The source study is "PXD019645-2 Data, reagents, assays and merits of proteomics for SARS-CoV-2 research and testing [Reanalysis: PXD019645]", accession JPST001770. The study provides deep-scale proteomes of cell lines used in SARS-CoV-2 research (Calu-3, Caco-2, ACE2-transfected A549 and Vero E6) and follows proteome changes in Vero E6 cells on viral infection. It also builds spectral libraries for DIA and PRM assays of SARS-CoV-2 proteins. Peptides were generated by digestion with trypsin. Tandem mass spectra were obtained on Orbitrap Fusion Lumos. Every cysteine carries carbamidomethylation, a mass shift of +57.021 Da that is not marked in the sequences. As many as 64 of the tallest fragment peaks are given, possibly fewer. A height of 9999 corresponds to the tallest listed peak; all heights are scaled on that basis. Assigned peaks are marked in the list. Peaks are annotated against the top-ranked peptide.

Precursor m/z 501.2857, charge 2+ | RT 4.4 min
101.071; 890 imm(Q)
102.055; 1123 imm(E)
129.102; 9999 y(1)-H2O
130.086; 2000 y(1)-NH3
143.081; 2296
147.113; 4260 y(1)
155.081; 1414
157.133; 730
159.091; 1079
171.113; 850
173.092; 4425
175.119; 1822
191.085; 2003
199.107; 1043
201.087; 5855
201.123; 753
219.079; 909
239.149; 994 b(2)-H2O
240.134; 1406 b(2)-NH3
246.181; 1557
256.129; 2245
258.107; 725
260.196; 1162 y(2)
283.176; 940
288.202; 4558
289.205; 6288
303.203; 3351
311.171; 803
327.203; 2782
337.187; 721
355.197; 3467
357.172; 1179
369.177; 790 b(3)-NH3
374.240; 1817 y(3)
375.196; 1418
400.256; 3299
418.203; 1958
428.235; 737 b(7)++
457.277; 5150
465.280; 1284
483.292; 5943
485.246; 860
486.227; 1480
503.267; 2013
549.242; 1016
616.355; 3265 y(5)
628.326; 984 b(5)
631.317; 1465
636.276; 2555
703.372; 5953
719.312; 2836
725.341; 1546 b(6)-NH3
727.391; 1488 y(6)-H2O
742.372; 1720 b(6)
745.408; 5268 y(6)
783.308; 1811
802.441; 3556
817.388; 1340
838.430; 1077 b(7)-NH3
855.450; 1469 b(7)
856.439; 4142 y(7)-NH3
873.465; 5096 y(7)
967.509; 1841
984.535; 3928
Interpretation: KQELENLK
ID confidence: 60%
Alternatives: KQEIENLK, 35%
Observed mass: 1000.557 Da